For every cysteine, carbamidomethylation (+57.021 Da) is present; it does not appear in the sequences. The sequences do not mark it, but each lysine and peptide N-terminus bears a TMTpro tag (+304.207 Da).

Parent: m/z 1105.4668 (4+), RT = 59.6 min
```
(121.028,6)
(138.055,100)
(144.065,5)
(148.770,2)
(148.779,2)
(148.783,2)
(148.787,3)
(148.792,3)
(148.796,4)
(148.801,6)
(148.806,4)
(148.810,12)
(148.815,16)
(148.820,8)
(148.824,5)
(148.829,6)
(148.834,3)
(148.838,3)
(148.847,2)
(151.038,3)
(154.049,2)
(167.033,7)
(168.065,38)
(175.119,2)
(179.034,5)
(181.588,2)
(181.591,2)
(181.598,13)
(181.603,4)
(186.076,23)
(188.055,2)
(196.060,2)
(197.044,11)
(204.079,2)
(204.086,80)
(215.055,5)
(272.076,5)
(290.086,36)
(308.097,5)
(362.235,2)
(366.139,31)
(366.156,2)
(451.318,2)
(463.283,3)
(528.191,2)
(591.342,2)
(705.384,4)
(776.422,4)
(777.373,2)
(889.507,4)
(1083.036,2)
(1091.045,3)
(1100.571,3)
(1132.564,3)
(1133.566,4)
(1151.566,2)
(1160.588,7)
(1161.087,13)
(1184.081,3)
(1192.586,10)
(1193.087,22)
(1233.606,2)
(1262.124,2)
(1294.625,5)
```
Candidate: GTAGNALM[+15.9949]DGASQLVGEN[+2236.7623]R picked at isotope +1
Estimated confidence: fairly confident
Modifications: oxidation on M8 and an N-glycan of composition HexNAc4Hex5NeuGc2 on N18
Molecular formula: C166[13C]7H286N32[15N]2O96S
Share of listed intensity explained: 66%
Backbone bonds with an ion: 8 of 18
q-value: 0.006
Protein match: Fibrinogen beta chain (Fgb, Q8K0E8)
Location: 367-385
Precursor neutral mass: 4417.838 Da (M+1 peak)
Peak assignments: 175.119 is y1, 362.235 is b1, 463.283 is b2, 591.342 is b4, 705.384 is b5, 776.422 is b6, 889.507 is b7, 1151.566 is b9, 1133.566 is b9-H2O, 138.055 is ox HexNAc fragment, 144.065 is ox HexNAc fragment, 168.065 is ox HexNAc-2H2O, 186.076 is ox HexNAc-H2O, 204.086 is ox HexNAc, 290.086 is ox NeuGc-H2O, 308.097 is ox NeuGc, 366.139 is ox HexHexNAc, 528.191 is ox Hex2HexNAc, 1091.045 is Y0²⁺, 1192.586 is Y1²⁺, 1193.087 is Y1²⁺ iso1

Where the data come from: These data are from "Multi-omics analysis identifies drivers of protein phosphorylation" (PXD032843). Origin (species): Mus musculus. Proteins were proteolysed with trypsin. Fragmentation mode: HCD.